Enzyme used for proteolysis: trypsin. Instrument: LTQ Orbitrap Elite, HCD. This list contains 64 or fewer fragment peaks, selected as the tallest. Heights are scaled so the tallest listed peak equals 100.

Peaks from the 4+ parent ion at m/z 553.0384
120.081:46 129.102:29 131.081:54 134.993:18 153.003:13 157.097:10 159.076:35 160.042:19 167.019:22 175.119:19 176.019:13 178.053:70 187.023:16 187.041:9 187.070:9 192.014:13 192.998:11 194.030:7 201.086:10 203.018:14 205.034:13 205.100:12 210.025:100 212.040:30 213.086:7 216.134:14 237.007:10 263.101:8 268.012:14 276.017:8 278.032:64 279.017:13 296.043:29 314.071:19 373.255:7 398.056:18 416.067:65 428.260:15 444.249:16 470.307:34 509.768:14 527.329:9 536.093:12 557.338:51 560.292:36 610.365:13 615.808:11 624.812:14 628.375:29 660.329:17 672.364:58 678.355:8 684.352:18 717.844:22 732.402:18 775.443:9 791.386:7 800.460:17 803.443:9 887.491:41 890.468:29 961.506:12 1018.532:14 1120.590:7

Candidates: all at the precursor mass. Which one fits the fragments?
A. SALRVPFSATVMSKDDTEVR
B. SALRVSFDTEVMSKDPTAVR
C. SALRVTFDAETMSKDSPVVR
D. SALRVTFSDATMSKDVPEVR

Answer: C (SALRVTFDAETMSKDSPVVR). The b and y ions that match come to 5 for A, 5 for B, 23 for C and 9 for D.

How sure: 99%
Interpreted peaks: 120.081 [imm. F], 131.081 [a2], 159.076 [b2], 175.119 [y1], 187.070 [int. DA], 201.086 [int. AE], 216.134 [int. SK], 263.101 [int. FD], 373.255 [y3], 428.260 [b4], 444.249 [y8^2], 470.307 [y4], 509.768 [y9^2], 527.329 [b5], 557.338 [y5], 560.292 [y10^2], 610.365 [b6-H2O], 615.808 [y11-H2O^2], 624.812 [y11^2], 628.375 [b6], 660.329 [y12^2], 672.364 [y6], 684.352 [y18^3], 717.844 [y13^2], 775.443 [b7], 791.386 [y14^2], 800.460 [y7], 887.491 [y8], 890.468 [b8], 961.506 [b9], 1018.532 [y9]